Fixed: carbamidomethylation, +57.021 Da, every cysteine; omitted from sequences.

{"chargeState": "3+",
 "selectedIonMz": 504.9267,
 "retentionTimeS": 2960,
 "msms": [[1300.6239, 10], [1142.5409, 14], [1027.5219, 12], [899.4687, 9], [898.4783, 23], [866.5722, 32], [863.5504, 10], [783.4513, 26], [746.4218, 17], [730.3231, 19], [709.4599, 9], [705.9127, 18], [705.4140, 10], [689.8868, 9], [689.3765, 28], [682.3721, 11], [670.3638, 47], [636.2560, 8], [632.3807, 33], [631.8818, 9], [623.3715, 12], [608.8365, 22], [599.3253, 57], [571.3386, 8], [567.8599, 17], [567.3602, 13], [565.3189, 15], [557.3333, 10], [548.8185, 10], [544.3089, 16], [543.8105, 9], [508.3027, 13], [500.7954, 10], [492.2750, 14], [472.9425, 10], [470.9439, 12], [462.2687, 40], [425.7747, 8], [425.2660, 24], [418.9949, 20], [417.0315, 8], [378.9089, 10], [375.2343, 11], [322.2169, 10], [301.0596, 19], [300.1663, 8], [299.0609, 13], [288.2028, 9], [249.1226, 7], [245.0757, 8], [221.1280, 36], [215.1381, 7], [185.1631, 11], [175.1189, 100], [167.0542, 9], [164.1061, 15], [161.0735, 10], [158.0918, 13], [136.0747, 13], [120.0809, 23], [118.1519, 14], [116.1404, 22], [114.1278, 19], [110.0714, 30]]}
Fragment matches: y1 +R = 175.1189, y2 +I = 288.2028, y3 +S = 375.2343, y4 +S = 462.2687, y5 +H = 599.3253, y5^2 = 300.1663, y6 +A = 670.3638, y7 +L = 783.4513, y8 +D = 898.4783, y9 +E = 1027.5219, y10 +D = 1142.5409, y12 +GT = 1300.6239, b7 = 730.3231, y1-NH3 = 158.0918, a2 = 185.1631, H immonium = 110.0714
Best hit: [+28.0313]-AIGTDEDLAHSSIR 90%
Modifications: dimethylation on the N-terminus; Formula: C63H105N19O24; Calculated monoisotopic mass: 1511.7580 Da; Bond coverage: 11 of 13; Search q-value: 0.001; Order taken from the database: A1-I2, G3-T4

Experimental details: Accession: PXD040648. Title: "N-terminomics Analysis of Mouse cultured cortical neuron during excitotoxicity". The sample analysed here came from Mus musculus. Experimental condition: strain: C57BL/6; material: primary cortical neurons (embryonic, 7 days in vitro); medium: neurobasal medium with B27; extract: N-terminal peptide enrichment (TAILS); fraction: fraction 2. The digestion used trypsin. Acquisition: HCD on LTQ Orbitrap.